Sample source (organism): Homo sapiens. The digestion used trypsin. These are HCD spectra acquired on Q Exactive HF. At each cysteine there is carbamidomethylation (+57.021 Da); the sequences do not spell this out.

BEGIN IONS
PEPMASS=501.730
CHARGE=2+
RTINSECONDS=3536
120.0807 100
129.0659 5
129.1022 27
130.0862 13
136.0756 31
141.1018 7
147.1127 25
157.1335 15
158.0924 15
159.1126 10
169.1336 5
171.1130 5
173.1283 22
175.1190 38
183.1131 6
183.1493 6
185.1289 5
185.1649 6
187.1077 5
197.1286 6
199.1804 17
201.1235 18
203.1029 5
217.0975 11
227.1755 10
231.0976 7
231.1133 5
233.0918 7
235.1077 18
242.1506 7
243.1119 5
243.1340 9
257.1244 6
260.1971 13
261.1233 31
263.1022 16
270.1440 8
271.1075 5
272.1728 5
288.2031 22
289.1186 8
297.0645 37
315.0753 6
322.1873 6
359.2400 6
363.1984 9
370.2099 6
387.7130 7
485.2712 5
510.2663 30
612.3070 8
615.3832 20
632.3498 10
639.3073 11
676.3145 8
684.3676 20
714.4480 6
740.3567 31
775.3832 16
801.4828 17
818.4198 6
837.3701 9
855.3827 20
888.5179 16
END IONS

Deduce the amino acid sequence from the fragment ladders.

The precursor is at m/z 501.730, its charge is 2+, and its neutral mass is 1001.445 Da.

y series, read from the C-terminus, starting from water plus a proton (19.018):
y1 175.1190: +156.1012 = R
y3 363.1984: +188.0794 = possibly G + M, or S + T
y4 510.2663: +147.0679 = F
y5 639.3073: +129.0410 = E
y6 740.3567: +101.0494 = T
y7 855.3827: +115.0260 = D
Gap between the last y ion and the whole peptide (MH+): 147.07 = F

Combined: FDTEF{188.0794}R. These steps give only the mass of each gap.

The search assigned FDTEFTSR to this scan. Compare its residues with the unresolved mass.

TS weighs 188.080, for the gap of 188.0794.
Peptide mass: 1001.445 Da (calculated).

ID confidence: very strong, 99%
Fragment matches: 120.0807: immonium F, 158.0924: y1-17, 175.1190: y1, 235.1077: a2, 263.1022: b2, 363.1984: y3, 510.2663: y4, 639.3073: y5, 740.3567: y6, 837.3701: y7-18, 855.3827: y7